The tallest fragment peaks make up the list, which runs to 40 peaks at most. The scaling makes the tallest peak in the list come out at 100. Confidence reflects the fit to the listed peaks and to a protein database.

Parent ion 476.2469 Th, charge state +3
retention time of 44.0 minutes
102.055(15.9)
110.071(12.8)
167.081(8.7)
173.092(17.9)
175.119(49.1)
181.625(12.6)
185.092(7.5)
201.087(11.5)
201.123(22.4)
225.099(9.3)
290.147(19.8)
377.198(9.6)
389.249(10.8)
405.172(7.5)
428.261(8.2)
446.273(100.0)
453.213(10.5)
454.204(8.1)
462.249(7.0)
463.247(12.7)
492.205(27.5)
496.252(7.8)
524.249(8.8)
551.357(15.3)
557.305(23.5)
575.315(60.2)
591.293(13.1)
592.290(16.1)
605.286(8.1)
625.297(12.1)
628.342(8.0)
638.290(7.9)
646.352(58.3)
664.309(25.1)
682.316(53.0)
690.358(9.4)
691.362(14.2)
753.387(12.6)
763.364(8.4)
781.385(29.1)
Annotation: 175.12 is y1 | 389.25 is y3 | 446.27 is y4 | 575.32 is y5 | 646.35 is y6 | 453.21 is b4 | 524.25 is b5 | 625.30 is b6 | 682.32 is b7 | 781.39 is b8 | 428.26 is y4-H2O | 557.31 is y5-H2O | 628.34 is y6-H2O | 591.29 is y12-NH3++ | 664.31 is b7-H2O | 763.36 is b8-H2O | 201.12 is a2 | 496.25 is a5 | 753.39 is a8 | 173.09 is internal AT | 201.09 is internal AE | 225.10 is internal SH | 102.06 is imm. E | 110.07 is imm. H
Matches:
1. DISHATGVAEGTIR | 0.99
Formula: C59H99N19O22; Precursor error: -1.6 ppm; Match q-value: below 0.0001

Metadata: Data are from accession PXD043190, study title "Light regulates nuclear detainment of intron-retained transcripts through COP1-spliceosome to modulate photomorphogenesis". The sample derives from Arabidopsis thaliana. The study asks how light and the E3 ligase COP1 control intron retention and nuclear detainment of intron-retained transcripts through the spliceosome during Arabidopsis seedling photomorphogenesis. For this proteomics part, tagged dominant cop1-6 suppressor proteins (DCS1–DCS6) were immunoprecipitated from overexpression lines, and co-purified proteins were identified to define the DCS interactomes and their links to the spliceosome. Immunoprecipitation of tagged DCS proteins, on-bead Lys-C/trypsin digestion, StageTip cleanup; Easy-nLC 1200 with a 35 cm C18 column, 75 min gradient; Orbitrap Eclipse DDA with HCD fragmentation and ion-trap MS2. Conditions of this sample: genotype: DCS2 overexpression (YFP tag); treatment: immunoprecipitation bait DCS2 (YFP tag). The proteins were cleaved with trypsin. Fragmentation technique: HCD.